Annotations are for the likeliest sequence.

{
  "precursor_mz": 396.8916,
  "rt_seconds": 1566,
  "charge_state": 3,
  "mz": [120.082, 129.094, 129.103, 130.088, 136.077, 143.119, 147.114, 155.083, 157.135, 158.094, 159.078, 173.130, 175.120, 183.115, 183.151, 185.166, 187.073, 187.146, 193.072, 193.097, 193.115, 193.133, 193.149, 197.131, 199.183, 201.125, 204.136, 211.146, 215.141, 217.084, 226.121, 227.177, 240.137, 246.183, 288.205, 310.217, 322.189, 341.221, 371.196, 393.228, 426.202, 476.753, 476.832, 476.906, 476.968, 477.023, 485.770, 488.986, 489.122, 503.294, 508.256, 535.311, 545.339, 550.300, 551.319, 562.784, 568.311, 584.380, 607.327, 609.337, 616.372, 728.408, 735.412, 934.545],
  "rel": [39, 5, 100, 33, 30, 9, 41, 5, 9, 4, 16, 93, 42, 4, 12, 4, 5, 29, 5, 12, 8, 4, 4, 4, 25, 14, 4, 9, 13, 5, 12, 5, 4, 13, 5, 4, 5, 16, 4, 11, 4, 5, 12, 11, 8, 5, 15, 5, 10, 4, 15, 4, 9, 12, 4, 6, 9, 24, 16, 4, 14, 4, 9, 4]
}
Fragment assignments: 147.11 = y1; 246.18 = y2; 173.13 = y3(2+); 545.34 = y5; 616.37 = y6; 551.32 = y10(2+); 201.13 = b2; 129.10 = y1-18; 130.09 = y1-17; 485.77 = y9-18(2+); 183.12 = b2-18; 371.20 = int(AAEV)
Rank 1: SLEDKAAEVVK
Certainty: 99%
Theoretical neutral mass: 1187.6398 Da; Precursor error: +11.1 ppm; Source protein: Structural maintenance of chromosomes protein 4 (SMC4, Q9NTJ3); Neutral mass: 1187.653 Da; Residues the ladder does not order: E3-K5, A7-E8

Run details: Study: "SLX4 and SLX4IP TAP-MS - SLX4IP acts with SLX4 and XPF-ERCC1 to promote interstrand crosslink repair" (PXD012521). The sample originates from Homo sapiens. Recorded for this sample: strain: HEK293T; material: cells; treatment: mitomycin C; dose: 100 ng/ml; time: 24 h; extract: tandem affinity purification (streptavidin and S-protein beads). Proteins were digested with trypsin. Fragmentation was carried out by HCD, with Q Exactive as the instrument.